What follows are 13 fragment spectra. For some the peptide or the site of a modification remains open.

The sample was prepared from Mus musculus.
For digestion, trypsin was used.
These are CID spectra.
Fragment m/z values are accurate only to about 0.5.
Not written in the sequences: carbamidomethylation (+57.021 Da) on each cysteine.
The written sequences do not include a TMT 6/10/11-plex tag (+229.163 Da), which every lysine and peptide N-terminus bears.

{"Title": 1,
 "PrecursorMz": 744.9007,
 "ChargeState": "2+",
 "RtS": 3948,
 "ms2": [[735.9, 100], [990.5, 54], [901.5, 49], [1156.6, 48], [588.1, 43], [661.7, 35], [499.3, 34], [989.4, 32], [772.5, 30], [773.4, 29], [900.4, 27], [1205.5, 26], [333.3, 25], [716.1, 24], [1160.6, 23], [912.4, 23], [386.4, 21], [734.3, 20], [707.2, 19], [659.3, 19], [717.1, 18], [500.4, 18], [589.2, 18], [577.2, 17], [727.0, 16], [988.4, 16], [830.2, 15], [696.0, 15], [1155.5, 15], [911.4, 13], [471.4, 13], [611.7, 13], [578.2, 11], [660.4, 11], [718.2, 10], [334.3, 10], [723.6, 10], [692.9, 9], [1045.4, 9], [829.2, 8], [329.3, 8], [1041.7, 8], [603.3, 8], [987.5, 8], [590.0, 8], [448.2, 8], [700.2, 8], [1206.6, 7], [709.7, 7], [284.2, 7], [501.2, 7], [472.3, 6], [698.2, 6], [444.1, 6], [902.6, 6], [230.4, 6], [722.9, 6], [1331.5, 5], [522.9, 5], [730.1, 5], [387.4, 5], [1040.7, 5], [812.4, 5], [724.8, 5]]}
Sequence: no confident match
Measured neutral mass: 1487.787 Da

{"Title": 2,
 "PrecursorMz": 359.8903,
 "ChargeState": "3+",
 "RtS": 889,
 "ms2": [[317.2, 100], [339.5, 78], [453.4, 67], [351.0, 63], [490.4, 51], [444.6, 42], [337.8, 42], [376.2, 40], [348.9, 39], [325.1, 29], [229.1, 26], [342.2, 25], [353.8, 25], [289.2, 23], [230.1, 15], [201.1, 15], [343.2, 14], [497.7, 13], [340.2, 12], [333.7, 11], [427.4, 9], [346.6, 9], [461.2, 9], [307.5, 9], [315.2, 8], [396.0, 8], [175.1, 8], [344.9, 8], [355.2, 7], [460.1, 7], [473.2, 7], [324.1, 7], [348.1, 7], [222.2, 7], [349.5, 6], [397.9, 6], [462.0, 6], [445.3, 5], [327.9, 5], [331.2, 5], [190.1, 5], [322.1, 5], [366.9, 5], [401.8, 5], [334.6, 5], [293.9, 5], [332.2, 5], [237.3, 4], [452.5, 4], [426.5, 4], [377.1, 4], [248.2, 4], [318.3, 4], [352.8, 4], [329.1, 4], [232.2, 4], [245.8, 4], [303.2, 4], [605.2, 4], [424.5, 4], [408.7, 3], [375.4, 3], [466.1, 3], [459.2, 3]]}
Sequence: no reliable match
Measured neutral mass: 1076.649 Da

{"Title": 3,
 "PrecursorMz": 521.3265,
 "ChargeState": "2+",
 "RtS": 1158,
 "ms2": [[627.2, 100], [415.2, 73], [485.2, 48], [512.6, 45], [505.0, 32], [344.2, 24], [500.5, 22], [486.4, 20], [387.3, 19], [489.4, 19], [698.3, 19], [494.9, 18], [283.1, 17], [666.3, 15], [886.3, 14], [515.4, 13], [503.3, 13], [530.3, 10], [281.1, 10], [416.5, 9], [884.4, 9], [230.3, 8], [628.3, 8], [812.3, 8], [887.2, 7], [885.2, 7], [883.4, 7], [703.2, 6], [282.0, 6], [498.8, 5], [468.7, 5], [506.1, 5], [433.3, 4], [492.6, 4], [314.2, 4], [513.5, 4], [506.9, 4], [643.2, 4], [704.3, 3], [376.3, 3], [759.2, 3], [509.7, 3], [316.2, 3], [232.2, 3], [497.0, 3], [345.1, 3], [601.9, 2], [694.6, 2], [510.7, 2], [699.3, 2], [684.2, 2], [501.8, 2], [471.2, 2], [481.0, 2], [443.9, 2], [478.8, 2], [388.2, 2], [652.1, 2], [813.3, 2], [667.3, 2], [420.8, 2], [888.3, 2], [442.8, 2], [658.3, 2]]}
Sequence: unidentified
Measured neutral mass: 1040.638 Da

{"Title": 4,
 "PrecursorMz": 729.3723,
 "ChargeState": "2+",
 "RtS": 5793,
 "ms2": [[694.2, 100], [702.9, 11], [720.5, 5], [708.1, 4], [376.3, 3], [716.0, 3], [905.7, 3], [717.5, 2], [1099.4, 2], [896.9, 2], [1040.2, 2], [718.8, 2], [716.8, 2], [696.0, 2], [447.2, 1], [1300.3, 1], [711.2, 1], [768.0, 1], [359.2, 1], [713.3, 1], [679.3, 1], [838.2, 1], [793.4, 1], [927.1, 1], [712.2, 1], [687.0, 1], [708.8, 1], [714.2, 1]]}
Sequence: EFNSYGLWGR
How sure: fair, 75%
Not ruled out: nothing close
Measured neutral mass: 1456.730 Da
Labelled peaks: y6 2+ (376.3); y9 (1099.4)

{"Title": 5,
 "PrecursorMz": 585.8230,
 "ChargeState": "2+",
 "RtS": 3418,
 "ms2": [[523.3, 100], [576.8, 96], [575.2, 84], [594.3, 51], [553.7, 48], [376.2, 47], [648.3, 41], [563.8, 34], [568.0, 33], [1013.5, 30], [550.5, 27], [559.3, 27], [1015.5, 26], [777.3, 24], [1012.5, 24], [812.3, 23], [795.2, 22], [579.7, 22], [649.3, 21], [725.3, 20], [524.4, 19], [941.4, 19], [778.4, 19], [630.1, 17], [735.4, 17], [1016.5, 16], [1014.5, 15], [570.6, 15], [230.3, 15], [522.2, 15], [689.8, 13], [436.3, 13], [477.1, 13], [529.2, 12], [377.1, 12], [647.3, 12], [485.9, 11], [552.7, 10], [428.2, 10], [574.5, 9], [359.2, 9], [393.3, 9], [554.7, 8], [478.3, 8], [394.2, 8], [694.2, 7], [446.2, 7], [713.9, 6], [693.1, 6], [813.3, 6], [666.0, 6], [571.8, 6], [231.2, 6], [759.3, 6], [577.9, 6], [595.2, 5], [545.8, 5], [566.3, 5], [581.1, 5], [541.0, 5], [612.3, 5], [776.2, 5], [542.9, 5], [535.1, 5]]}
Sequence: no reliable match
Measured neutral mass: 1169.631 Da

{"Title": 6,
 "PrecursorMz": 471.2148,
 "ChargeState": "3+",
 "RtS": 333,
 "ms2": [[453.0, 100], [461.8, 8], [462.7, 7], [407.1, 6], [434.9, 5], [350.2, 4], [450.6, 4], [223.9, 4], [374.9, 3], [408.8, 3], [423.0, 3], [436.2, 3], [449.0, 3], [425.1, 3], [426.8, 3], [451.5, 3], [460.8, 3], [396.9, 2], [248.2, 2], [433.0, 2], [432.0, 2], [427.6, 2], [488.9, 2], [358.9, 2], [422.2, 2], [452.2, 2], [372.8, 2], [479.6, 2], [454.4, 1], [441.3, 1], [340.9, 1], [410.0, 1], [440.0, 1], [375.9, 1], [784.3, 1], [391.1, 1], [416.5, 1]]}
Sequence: unidentified
Measured neutral mass: 1410.623 Da

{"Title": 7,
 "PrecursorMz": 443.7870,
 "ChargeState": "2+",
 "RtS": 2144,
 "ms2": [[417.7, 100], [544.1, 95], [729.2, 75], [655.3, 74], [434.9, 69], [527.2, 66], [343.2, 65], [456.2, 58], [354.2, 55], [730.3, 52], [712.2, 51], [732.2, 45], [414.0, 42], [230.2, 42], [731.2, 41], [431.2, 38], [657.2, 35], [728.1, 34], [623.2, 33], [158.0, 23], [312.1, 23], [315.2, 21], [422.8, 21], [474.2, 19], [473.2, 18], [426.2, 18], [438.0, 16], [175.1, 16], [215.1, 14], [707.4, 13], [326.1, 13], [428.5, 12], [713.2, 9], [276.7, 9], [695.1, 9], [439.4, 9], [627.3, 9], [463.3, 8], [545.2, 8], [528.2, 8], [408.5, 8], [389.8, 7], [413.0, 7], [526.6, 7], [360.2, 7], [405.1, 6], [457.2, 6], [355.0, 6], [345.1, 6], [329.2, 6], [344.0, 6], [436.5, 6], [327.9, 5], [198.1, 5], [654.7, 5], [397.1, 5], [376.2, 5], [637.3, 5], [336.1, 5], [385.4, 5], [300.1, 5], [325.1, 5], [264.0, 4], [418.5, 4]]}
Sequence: LAGALGR
How sure: tentative, 45%
Not ruled out: nothing close
Measured neutral mass: 885.559 Da
Labelled peaks: y1-NH3 (158.0); y1 (175.1); a1 (315.2); b1 (343.2); y3 (345.1); b2 (414.0); precursor-H2O 2+ (434.9); y5 (473.2); y6 (544.1); y6 isotope (545.2); a5 (627.3); b5-H2O (637.3); b5 (655.3); b6 (712.2); b6 isotope (713.2)

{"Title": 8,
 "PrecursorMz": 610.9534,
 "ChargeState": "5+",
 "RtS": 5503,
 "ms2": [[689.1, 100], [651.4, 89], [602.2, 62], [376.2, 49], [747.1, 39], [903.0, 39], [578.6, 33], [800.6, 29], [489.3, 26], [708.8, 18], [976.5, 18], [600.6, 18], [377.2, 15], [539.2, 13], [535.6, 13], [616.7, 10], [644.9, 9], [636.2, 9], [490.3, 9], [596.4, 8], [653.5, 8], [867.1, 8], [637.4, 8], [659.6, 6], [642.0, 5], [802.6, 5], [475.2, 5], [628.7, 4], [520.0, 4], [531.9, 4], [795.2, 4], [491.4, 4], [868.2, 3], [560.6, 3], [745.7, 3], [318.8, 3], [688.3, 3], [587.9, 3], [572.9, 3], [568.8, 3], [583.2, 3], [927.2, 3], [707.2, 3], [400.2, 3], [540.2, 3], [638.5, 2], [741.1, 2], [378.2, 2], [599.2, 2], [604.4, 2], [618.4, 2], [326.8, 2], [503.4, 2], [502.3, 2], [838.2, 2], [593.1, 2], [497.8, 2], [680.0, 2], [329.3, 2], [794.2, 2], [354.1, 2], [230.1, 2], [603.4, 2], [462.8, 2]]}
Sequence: VPLLCDFEPLHQHVLALHNLVK
How sure: fair, 80%
Not ruled out: YSINLEPFVQKVPTASEAELK [speculative, 5%]
Measured neutral mass: 3049.731 Da
Labelled peaks, taking the likeliest candidate: b1 (329.3); y1 (376.2); y1 isotope (377.2); y2 (475.2); b3 (539.2); b3 isotope (540.2); y14 3+ (616.7); y16 3+ (708.8); y17 3+ (747.1); y18 3+ (800.6)

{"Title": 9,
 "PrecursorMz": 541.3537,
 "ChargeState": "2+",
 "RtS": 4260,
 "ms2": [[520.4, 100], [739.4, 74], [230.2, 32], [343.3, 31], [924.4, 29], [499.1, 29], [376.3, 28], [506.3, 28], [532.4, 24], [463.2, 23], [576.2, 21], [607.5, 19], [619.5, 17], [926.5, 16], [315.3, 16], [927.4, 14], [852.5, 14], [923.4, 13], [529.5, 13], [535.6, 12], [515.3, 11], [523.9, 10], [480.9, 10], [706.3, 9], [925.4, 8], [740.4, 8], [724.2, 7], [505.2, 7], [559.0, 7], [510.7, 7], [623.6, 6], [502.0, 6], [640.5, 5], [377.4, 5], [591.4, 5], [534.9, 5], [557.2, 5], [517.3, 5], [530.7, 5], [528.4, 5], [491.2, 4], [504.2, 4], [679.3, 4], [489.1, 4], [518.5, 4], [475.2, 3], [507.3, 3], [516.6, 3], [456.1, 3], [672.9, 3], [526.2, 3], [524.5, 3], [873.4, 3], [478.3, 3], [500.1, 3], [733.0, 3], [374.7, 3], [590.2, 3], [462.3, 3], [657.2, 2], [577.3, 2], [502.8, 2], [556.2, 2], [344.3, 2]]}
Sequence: no confident match
Measured neutral mass: 1080.693 Da

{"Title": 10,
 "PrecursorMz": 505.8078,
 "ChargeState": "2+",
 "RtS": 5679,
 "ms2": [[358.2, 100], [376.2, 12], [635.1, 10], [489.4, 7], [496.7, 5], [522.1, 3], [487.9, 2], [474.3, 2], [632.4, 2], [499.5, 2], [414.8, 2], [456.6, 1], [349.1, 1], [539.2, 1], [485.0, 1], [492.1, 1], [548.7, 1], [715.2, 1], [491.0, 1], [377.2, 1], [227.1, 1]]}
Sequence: not identified
Measured neutral mass: 1009.601 Da

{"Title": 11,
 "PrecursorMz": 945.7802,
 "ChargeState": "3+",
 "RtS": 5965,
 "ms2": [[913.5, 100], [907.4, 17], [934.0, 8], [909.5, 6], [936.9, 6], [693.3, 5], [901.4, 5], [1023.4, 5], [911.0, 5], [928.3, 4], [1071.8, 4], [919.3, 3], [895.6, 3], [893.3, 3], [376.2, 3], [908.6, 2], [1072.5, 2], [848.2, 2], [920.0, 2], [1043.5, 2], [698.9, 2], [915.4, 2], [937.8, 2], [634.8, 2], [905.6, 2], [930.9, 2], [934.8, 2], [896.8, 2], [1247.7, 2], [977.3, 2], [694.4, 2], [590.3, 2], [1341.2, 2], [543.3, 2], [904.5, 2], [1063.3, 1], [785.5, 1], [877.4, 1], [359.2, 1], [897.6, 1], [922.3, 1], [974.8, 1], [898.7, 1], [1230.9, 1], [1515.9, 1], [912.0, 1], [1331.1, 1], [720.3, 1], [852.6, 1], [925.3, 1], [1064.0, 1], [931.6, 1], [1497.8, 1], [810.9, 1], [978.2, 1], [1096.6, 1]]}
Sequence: IAELEEERS[Phospho]QGSTSNSDWMK
How sure: fair, 70%
Not ruled out: IAELEEERSQGST[Phospho]SNSDWMK [speculative, 10%]; IAELEEERSQGSTSNS[Phospho]DWMK [speculative, 5%]; IAELEEERSQGS[Phospho]TSNSDWMK [speculative, 5%]
Measured neutral mass: 2834.319 Da
Labelled peaks, taking the likeliest candidate: y1 (376.2); y3 (693.3); y3 isotope (694.4); b10-H3PO4 2+ (698.9); y13-H3PO4 2+ (848.2); y5 (895.6); precursor-H3PO4 3+ (913.5); b17-H3PO4 2+ (1023.4); b7 (1043.5); b17 2+ (1071.8)

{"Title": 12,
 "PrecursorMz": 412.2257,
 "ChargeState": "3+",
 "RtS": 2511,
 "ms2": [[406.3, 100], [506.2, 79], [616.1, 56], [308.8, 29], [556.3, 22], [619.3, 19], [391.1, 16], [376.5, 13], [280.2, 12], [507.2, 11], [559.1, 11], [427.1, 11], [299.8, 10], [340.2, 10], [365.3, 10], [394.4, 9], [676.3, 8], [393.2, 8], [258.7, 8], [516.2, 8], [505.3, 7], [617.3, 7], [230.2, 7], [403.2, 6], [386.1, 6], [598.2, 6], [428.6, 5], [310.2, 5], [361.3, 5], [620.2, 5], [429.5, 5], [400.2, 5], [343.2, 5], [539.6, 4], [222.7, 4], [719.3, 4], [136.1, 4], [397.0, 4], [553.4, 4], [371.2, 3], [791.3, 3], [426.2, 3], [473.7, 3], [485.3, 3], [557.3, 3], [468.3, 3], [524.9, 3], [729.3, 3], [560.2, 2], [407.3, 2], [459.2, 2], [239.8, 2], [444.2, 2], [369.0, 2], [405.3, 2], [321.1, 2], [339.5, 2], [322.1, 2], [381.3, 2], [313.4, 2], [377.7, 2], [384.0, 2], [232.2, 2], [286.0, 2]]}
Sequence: none found
Measured neutral mass: 1233.655 Da

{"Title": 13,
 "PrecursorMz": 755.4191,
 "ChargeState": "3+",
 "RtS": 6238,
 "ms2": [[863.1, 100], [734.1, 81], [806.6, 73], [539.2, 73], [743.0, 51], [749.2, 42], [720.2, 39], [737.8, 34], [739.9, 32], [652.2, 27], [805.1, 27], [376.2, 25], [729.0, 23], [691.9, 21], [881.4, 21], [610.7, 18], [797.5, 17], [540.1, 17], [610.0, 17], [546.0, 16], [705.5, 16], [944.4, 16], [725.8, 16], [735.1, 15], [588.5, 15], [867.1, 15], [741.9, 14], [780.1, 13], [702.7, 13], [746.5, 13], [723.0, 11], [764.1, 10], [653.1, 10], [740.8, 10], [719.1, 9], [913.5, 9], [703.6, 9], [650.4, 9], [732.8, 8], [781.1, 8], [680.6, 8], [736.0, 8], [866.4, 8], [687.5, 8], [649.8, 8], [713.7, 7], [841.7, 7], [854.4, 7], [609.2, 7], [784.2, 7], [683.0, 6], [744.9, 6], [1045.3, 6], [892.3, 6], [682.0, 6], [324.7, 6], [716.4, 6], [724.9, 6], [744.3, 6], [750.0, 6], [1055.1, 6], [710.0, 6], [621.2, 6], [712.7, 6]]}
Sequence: unknown
Measured neutral mass: 2263.235 Da